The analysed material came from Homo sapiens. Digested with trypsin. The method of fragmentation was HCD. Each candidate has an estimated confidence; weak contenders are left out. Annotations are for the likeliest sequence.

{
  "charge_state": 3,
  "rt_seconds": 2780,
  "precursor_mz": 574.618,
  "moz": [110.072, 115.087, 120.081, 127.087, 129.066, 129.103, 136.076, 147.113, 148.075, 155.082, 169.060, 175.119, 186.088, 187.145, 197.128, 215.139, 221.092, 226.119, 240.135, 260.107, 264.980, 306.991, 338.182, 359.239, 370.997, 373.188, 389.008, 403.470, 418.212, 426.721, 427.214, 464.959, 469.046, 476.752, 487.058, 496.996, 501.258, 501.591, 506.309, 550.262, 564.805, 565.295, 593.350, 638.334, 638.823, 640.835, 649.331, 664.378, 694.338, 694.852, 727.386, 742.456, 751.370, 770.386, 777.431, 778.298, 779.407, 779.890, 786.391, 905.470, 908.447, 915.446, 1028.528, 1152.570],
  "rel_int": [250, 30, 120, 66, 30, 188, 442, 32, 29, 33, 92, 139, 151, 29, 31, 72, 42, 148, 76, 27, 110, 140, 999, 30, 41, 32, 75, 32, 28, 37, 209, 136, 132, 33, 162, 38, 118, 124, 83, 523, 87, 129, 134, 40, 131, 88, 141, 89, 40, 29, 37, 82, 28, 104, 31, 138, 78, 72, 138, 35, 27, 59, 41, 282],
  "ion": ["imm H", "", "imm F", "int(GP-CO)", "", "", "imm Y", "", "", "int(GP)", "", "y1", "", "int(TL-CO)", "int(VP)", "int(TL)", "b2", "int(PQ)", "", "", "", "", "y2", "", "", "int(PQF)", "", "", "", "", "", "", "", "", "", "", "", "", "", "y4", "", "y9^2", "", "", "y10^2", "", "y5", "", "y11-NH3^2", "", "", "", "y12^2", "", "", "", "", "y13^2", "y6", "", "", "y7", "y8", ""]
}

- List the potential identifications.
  {"YGPQFTLQ[Deamidated]HVPDYR": "90%"}

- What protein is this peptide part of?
  Protocadherin gamma-A1 (PCDHGA1, Q9Y5H4), residues 878 to 891 (other genes whose proteins hold it: 21).

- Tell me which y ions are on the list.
  y1, y2, y4, y5, y6, y7, y8, y9, y10, y12 and y13.